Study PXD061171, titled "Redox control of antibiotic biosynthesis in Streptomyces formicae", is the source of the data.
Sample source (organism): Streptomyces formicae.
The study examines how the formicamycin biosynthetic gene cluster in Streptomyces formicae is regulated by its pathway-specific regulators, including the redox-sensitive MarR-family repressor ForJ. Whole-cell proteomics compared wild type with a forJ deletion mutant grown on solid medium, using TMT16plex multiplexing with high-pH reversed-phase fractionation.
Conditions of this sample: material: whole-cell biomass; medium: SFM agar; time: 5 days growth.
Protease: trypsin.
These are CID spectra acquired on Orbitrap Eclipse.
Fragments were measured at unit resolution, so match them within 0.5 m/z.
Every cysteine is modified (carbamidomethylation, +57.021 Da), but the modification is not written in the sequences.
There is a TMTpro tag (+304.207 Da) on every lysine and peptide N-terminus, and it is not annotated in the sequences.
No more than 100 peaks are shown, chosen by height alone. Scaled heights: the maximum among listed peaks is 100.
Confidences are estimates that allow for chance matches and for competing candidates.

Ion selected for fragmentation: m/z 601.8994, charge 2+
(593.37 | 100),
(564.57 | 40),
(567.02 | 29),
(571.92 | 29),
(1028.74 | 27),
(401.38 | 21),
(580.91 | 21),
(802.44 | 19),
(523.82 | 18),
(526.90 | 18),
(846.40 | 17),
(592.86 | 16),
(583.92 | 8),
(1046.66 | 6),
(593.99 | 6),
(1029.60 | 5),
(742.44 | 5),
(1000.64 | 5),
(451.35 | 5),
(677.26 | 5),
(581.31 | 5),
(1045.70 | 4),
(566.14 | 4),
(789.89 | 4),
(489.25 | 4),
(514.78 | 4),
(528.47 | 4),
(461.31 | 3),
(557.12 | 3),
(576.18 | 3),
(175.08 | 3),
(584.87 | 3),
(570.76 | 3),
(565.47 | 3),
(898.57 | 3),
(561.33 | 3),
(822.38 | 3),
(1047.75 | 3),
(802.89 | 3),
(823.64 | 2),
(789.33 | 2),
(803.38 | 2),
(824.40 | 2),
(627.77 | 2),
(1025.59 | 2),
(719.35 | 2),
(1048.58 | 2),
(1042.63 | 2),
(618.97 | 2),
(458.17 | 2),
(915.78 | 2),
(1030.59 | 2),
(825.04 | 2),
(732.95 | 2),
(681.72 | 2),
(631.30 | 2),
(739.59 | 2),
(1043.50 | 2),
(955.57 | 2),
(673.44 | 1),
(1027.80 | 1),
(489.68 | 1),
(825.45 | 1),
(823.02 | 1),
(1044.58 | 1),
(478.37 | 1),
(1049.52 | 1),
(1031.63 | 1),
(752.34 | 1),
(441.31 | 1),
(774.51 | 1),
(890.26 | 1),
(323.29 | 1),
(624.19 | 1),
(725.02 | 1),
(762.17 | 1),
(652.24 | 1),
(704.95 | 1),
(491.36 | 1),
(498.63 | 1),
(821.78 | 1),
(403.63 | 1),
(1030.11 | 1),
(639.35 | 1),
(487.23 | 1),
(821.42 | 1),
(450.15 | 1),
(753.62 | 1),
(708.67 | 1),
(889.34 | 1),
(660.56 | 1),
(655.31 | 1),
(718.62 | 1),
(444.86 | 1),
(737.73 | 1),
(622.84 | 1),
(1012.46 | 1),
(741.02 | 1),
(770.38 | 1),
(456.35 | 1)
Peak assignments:
m/z 175.08: y1+
m/z 401.38: y3+
m/z 742.44: y6+
m/z 461.31: b1+
m/z 802.44: b4+
m/z 1028.74: b6+
m/z 898.57: b5-NH3+
m/z 593.37: p-H2O++
m/z 1029.60: b6+ M+1
Rank 1: RVLELLR (prob. 50%); or RVIELLR (prob. 25%); or none of these (prob. 25%)
The sequence fits with Ile and with Leu.
Neutral mass: 1201.784 Da